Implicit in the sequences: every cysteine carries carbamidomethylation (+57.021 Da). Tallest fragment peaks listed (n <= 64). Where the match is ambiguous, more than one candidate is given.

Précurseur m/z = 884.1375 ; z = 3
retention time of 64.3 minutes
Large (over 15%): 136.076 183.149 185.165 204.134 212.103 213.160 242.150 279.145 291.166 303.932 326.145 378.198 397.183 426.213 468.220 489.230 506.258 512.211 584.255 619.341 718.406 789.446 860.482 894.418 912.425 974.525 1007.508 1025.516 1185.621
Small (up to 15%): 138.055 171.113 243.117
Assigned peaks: 171.113 (b2); 185.165 (internal LV-CO); 204.134 (y2); 212.103 (internal PN); 213.160 (internal LV); 242.150 (internal LQ); 291.166 (y3); 326.145 (internal PNN); 378.198 (y4); 397.183 (internal PNNA); 468.220 (internal PNNAA); 489.230 (y5-NH3); 506.258 (y5); 584.255 (internal PIEED); 619.341 (y6); 718.406 (y7); 789.446 (y8); 860.482 (y9); 894.418 (b9-H2O); 912.425 (b9); 974.525 (y10); 1007.508 (b10-H2O); 1025.516 (b10); 1185.621 (y12)
Proposed sequence: GLGPIEEDTILVIDPNNAAVLQSSGK
Estimated confidence: very high
Precursor error: +1.7 ppm | Share of listed intensity explained: 76% | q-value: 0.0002 | Neutral mass: 2649.391 Da

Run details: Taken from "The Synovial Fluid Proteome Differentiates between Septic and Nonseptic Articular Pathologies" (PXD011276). The sample was sourced from Equus caballus. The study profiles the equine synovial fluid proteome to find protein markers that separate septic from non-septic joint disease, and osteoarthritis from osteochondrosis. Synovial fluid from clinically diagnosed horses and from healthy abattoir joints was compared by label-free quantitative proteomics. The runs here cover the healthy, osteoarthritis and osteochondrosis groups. Sample conditions: material: synovial fluid; health: osteochondrosis; extract: ProteoMiner low-abundance protein enrichment, on-bead tryptic digest. Proteins were proteolysed with trypsin. Spectrometer: Q Exactive.